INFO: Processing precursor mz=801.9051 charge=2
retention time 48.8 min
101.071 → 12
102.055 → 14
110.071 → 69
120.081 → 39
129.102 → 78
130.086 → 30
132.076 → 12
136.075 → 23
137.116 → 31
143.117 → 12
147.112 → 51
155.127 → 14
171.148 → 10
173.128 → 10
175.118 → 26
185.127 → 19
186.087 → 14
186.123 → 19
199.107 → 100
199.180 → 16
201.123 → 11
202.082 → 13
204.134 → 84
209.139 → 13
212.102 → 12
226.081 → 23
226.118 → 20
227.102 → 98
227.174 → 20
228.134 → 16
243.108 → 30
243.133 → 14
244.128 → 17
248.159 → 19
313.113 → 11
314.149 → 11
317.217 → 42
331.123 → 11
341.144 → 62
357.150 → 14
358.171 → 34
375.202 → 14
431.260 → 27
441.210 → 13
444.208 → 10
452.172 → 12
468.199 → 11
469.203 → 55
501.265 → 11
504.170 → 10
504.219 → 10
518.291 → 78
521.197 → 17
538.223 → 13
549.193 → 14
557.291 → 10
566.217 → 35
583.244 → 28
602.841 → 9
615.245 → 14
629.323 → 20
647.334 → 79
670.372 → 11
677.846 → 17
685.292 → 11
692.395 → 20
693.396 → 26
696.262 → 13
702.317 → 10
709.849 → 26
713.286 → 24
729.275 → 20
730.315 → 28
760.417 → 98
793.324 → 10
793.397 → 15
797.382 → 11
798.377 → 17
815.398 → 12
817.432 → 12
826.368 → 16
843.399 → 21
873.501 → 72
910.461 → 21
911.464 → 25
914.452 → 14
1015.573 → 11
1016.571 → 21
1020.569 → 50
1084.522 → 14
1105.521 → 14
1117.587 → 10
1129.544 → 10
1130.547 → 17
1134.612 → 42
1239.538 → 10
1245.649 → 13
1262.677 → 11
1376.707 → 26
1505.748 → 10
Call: PENQNFLLESNLGK, probability 99%
Mods: none
Calculated monoisotopic mass: 1601.8049 Da
Precursor mass error: -5.8 ppm
Share of listed intensity explained: 66%
Protein: Sodium-coupled neutral amino acid symporter 2 (SLC38A2, Q96QD8)
Position in protein: 46-59
Species: Homo sapiens
Residues the ladder does not order: none
Identified fragments: immonium Q = 101.071, immonium E = 102.055, immonium F = 120.081, y(1)-H2O = 129.102, y(1)-NH3 = 130.086, y(1) = 147.112, y(2)-H2O = 186.123, a(2) = 199.107, int. LL-CO = 199.180, int. SN = 202.082, y(2) = 204.134, b(2) = 227.102, int. LL = 227.174, int. NL = 228.134, int. NQ = 243.108, int. LE = 243.133, int. ESN-H2O = 313.113, y(3) = 317.217, int. ESN = 331.123, b(3) = 341.144, int. NQN = 357.150, int. NFL = 375.202, y(4) = 431.260, a(4) = 441.210, int. LESN = 444.208, b(4)-NH3 = 452.172, b(4) = 469.203, y(5)-NH3 = 501.265, int. NQNF = 504.219, y(5) = 518.291, b(5)-NH3 = 566.217, b(5) = 583.244, y(6)-H2O = 629.323, y(6) = 647.334, a(6) = 702.317, b(6)-NH3 = 713.286, b(6) = 730.315, y(7) = 760.417, p-NH3²⁺ = 793.397, a(7) = 815.398, b(7)-NH3 = 826.368, b(7) = 843.399, y(8) = 873.501, y(9) = 1020.569, y(10)-NH3 = 1117.587, y(10) = 1134.612, y(11)-NH3 = 1245.649, y(11) = 1262.677, y(12) = 1376.707, y(13) = 1505.748

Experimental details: The biological material was derived from Homo sapiens. Sample details: strain: HEK293; material: cells; extract: total proteome; method: SILAC labelling; fraction: 11. Tandem mass spectra were obtained by HCD.